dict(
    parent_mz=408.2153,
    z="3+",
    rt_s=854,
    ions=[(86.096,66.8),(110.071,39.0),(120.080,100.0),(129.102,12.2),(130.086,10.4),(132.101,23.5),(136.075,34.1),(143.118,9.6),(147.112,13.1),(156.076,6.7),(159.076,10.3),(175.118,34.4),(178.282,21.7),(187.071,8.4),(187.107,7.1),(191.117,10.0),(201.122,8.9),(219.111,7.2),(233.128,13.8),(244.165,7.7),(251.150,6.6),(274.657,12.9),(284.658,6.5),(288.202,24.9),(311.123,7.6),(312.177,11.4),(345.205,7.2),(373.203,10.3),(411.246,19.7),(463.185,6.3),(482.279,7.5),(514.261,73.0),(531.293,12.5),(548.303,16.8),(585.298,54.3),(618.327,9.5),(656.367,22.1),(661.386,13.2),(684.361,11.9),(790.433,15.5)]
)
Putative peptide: VDAFEIHVHR
Estimated confidence: very high
Lower-ranked matches: none
Chemical formula: C55H83N17O15
Error: -1.1 ppm
Backbone bonds with an ion: 6 of 9
Protein: Dystroglycan 1 (DAG1, Q14118)
Residues: 588-597
Neutral mass: 1221.624 Da
Fragment annotation:
mz,ion
120.080,immonium F
86.096,immonium L/I
110.071,immonium H
175.118,y1
411.246,y3
548.303,y4
790.433,y6
661.386,y5
274.657,y4++
312.177,y2
159.076,int DA-CO
191.117,int AF-CO
187.071,int DA
219.111,int AF
187.107,a2
251.150,int IH
463.185,int DAFE

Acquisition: Species sampled: Homo sapiens. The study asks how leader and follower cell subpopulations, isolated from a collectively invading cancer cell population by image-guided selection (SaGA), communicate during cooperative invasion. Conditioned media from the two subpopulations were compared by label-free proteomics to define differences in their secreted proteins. Sample conditions: material: conditioned medium; strain: follower subpopulation. enzyme=trypsin. Precursors were fragmented using HCD; instrument: Thermo Orbitrap Fusion Lumos Tribrid.